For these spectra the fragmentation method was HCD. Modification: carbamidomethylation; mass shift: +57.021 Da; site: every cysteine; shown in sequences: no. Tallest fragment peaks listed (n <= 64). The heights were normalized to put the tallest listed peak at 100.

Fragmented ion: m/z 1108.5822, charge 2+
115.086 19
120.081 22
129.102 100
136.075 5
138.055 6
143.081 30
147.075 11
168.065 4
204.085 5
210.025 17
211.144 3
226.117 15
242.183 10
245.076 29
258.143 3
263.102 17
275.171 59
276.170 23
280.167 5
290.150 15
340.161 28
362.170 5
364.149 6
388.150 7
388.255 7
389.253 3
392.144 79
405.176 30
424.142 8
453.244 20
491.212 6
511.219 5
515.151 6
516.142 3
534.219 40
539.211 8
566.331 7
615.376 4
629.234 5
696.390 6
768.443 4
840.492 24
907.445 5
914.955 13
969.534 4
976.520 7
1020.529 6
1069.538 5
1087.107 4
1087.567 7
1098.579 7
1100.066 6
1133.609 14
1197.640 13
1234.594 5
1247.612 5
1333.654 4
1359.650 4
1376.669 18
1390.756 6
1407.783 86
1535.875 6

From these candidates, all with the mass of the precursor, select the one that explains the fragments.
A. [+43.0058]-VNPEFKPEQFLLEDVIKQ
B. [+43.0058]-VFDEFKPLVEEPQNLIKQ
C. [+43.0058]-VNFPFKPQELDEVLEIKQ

Best fit: B
Series b and y, matched ions: 5 for A, 17 for B and 5 for C.

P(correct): 99%
Interpreted peaks: 1407.783 (y12); 392.144 (int FDE); 275.171 (y2); 534.219 (b4); 405.176 (b3); 143.081 (b1); 245.076 (int DE); 340.161 (int PQN); 840.492 (y7); 276.170 (int FK); 120.081 (imm. F); 453.244 (int PQNL); 115.086 (a1); 1376.669 (b11); 263.102 (int FD); 290.150 (b2); 226.117 (int PQ); 914.955 (b15(2+)); 1197.640 (y10); 147.075 (y1); 242.183 (int IK); 539.211 (int FDEF); 388.255 (y3); 566.331 (int PQNLI); 1098.579 (y9); 1390.756 (y12-NH3); 1100.066 (prec-NH3(2+)); 1535.875 (y13); 1359.650 (b11-NH3); 969.534 (y8); 768.443 (y13(2+)); 615.376 (y5); 211.144 (int PL); 258.143 (y2-NH3)